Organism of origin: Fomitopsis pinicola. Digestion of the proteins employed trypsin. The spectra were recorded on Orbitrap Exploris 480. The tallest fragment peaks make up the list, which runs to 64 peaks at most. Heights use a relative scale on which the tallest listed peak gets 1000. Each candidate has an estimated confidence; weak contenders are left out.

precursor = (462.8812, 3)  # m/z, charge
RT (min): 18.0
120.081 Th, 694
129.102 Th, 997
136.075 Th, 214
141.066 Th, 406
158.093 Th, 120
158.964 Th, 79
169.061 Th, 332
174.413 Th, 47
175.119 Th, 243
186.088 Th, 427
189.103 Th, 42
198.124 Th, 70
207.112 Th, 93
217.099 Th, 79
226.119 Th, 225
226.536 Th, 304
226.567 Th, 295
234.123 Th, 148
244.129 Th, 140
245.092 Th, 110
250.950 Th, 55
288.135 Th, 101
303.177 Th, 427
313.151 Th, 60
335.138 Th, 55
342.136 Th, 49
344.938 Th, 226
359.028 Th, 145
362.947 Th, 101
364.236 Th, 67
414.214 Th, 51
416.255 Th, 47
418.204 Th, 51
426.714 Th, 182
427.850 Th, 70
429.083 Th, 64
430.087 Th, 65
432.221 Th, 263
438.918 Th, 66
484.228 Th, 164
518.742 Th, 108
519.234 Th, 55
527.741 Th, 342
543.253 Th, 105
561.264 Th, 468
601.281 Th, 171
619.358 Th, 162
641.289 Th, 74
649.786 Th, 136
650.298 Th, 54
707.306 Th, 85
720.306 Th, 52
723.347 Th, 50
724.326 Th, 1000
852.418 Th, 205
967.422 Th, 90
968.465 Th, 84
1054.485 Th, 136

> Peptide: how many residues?
11 amino acid residues.

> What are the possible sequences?
ANFSDKYEEQR (prob. 99%)

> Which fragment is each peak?
120.081 is F immonium | 136.075 is Y immonium | 158.093 is a(2) | 169.061 is b(2)-NH3 | 175.119 is y(1) | 186.088 is b(2) | 244.129 is int DK | 303.177 is y(2) | 414.214 is y(3)-H2O | 418.204 is y(6)-NH3^2+ | 426.714 is y(6)^2+ | 432.221 is y(3) | 484.228 is y(7)^2+ | 518.742 is y(8)-H2O^2+ | 519.234 is y(8)-NH3^2+ | 527.741 is y(8)^2+ | 543.253 is y(4)-H2O | 561.264 is y(4) | 601.281 is y(9)^2+ | 649.786 is y(10)-NH3^2+ | 707.306 is y(5)-NH3 | 724.326 is y(5) | 852.418 is y(6) | 1054.485 is y(8)

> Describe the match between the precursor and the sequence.
The theoretical value, m/z 462.8810, yields a relative error of +0.4 ppm.